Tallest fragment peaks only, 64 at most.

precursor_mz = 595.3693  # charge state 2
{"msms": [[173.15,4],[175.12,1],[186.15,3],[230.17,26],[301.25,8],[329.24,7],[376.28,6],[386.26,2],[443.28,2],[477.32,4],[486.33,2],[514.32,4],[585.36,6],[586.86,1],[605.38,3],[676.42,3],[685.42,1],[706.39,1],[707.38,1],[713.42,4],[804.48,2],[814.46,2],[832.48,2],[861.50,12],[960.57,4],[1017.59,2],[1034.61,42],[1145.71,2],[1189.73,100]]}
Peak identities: y1 +K(+229.16) (376.28), y2 +T (477.32), y3 +Q (605.38), y4 +A (676.42), y6 +GA (804.48), y7 +G (861.50), b1 +(+229.16)-V (329.24), b2 +G (386.26), b3 +G (443.28), b4 +A (514.32), b5 +A (585.36), b6 +Q (713.42), b7 +T (814.46), a1 (301.25), a4 (486.33), a6 (685.42), parent-NH3(2+) (586.86), parent (1189.73), intact tag (230.17)
Interpretation: (+229.16)-VGGAAQTK(+229.16)
Est. probability: 99%
Other possibilities: -
Monoisotopic mass: 1188.7232 Da | Precursor error: +0.7 ppm | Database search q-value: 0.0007 | Protein match: ATP synthase subunit alpha (atpA, Q0K5M5) | Precursor neutral mass: 1188.724 Da | Stretches of unproven order: none

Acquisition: Sample source (organism): Cupriavidus necator H16. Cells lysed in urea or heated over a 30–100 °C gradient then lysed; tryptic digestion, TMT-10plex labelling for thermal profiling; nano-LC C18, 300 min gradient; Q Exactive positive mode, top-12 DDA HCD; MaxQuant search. Recorded for this sample: strain: H16; material: cells. enzyme=trypsin. Instrument for these spectra: Q Exactive. Multiply charged fragments may be listed at their singly charged m/z, since the data were charge-deconvoluted.